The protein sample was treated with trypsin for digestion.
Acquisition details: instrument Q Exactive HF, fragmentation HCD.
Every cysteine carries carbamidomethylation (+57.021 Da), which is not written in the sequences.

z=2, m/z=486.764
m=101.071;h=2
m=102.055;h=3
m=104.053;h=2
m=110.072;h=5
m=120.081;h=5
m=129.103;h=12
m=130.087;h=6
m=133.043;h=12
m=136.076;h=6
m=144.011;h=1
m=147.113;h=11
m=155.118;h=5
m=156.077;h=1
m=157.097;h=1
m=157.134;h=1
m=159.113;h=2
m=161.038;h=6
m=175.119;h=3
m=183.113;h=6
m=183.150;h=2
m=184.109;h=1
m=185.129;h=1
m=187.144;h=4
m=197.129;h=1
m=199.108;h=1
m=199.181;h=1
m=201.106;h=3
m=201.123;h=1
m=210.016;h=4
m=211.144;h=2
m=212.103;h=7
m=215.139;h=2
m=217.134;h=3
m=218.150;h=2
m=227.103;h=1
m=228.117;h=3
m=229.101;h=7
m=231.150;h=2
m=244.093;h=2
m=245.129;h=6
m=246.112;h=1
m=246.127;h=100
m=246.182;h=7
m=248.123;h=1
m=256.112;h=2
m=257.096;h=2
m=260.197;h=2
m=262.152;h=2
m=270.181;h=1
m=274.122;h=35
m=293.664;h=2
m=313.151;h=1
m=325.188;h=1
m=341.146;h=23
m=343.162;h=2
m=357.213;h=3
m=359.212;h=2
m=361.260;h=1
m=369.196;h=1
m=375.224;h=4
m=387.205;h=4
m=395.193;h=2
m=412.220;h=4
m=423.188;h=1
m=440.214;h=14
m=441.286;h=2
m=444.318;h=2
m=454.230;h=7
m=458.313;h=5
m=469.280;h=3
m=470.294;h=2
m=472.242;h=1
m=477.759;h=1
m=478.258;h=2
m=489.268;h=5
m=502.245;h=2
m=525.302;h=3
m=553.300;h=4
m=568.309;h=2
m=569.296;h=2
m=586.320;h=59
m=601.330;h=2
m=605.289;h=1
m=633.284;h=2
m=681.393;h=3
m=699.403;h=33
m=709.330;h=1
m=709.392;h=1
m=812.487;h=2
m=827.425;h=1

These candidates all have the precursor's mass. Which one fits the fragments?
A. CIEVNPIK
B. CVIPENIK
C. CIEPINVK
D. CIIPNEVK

D fits best.

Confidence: 99%
Interpreted peaks: 102.06 E immonium; 129.10 y1-H2O+; 130.09 y1-NH3+; 133.04 a1+; 147.11 y1+; 183.15 int(IP-CO); 184.11 int(PN-CO); 211.14 int(IP); 212.10 int(PN); 244.09 int(NE); 246.13 a2+; 246.18 y2+; 256.11 b2-H2O+; 274.12 b2+; 293.66 y5++; 325.19 int(IPN); 341.15 int(PNE); 343.16 int(NEV); 357.21 y3-H2O+; 359.21 a3+; 369.20 b3-H2O+; 375.22 y3+; 387.21 b3+; 440.21 int(PNEV); 454.23 int(IPNE); 472.24 y4-NH3+; 477.76 prec-H2O++; 489.27 y4+; 568.31 y5-H2O+; 569.30 y5-NH3+; 586.32 y5+; 681.39 y6-H2O+; 699.40 y6+; 709.33 b6-H2O+; 812.49 y7+